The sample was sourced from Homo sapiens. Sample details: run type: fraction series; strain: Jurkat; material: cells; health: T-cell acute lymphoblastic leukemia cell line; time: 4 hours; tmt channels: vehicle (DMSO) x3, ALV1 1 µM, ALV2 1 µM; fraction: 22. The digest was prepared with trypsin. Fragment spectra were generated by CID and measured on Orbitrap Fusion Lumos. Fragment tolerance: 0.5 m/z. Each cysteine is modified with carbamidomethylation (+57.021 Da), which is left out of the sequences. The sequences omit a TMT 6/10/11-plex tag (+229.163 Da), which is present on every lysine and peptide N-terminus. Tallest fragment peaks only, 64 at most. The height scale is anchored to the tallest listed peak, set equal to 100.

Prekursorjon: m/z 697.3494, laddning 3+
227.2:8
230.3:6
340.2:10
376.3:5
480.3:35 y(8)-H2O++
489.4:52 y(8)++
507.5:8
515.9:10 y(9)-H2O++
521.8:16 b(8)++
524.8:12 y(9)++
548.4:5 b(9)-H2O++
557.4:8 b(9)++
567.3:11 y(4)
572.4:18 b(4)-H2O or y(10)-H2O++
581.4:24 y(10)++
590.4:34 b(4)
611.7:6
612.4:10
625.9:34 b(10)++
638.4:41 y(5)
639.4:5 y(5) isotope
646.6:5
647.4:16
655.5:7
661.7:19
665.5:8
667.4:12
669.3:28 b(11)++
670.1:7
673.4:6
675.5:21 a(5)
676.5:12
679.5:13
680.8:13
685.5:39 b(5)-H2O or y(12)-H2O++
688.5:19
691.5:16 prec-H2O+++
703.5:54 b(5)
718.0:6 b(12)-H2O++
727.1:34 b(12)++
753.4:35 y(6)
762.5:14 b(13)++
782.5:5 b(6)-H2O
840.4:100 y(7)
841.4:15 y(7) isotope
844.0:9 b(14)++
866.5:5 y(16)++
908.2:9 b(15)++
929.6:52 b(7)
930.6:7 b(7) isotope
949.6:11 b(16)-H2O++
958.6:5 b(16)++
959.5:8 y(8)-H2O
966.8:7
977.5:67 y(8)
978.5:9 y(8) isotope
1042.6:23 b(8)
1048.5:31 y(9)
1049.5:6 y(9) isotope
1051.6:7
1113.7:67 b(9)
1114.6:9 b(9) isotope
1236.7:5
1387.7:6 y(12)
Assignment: EGSSIPELAHSDAYQTR
Certainty: 0.99
Precursor mass error: -0.7 ppm; Bond coverage: 13 of 16; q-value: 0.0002; Protein's organism: Homo sapiens; Precursor neutral mass: 2089.026 Da; Order not shown by the fragments: G2-S4, P6-E7